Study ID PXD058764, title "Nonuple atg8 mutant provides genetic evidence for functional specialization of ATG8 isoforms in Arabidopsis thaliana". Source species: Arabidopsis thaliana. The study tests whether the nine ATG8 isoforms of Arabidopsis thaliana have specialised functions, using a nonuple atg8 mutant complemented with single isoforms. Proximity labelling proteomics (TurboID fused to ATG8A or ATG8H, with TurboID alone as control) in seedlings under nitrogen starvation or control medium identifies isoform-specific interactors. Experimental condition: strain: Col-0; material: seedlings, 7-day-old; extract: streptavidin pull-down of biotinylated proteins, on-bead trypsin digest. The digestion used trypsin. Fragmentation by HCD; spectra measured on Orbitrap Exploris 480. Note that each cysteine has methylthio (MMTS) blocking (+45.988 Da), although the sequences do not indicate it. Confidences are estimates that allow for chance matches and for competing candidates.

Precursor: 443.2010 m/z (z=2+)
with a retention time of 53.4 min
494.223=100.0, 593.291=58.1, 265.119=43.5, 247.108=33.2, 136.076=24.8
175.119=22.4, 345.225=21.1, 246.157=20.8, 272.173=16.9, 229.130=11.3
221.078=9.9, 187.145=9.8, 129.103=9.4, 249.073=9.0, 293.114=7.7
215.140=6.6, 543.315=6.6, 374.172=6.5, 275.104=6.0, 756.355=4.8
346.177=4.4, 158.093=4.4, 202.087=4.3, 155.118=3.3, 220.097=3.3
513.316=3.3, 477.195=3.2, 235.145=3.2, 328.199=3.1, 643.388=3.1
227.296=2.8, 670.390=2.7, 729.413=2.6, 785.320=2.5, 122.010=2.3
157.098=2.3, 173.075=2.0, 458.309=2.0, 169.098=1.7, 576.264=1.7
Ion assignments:
175.119 → y1
246.157 → y2
345.225 → y3
494.223 → y4
593.291 → y5
756.355 → y6
293.114 → b2
158.093 → y1-NH3
229.130 → y2-NH3
328.199 → y3-NH3
477.195 → y4-NH3
576.264 → y5-NH3
275.104 → b2-H2O
374.172 → b3-H2O
265.119 → a2
221.078 → internal VC-CO
249.073 → internal VC
136.076 → Y immonium
Assignment: EYVCVAR
Conf.: confident
Other contenders: none close
PTMs: only the fixed ones; Molecular formula: C37H60N10O11S2; Monoisotopic mass: 884.3884 Da; Bond coverage: 6 of 6; Stretches of unproven order: none